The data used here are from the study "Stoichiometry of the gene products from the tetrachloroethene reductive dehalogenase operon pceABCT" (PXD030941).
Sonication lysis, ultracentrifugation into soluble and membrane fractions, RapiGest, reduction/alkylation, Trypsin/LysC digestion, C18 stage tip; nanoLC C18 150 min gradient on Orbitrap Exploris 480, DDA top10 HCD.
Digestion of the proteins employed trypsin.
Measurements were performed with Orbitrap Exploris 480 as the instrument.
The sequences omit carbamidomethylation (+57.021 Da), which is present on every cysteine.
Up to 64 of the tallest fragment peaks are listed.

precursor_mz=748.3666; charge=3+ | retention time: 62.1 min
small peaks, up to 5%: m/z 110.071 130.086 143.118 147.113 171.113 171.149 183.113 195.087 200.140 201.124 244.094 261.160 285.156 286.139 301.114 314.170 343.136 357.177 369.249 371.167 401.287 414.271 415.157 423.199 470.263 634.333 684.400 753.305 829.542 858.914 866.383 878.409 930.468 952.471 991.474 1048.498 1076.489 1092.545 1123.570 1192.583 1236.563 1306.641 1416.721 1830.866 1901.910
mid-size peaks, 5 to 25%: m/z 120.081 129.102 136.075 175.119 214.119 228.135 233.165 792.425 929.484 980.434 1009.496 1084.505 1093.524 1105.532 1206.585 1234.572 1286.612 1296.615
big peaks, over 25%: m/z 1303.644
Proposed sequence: GAVNANGENIPNYHFEDLIR - 0.99
Modifications: none; Molecular formula: C98H147N29O32; Backbone bonds with an ion: 13 of 19; Neutral mass: 2242.078 Da; Order not shown by the fragments: A2-V3, G7-N9, F15-D17
Assigned peaks: y1 at 175.119, y3 at 401.287, y6 at 792.425, y7 at 929.484, y8 at 1092.545, y9 at 1206.585, y10 at 1303.644, y11 at 1416.721, y14++ at 858.914, y15 at 1830.866, y16 at 1901.910, y19++ at 1093.524, b3 at 228.135, y10-NH3 at 1286.612, b13-H2O at 1296.615, a3 at 200.140, int(AV-CO) at 143.118, int(AV) at 171.113, int(VN) at 214.119, int(EN) at 244.094, int(AVN) at 285.156, int(NGE) at 301.114, int(ENI) at 357.177, int(NGEN) at 415.157, H immonium at 110.071, F immonium at 120.081, Y immonium at 136.075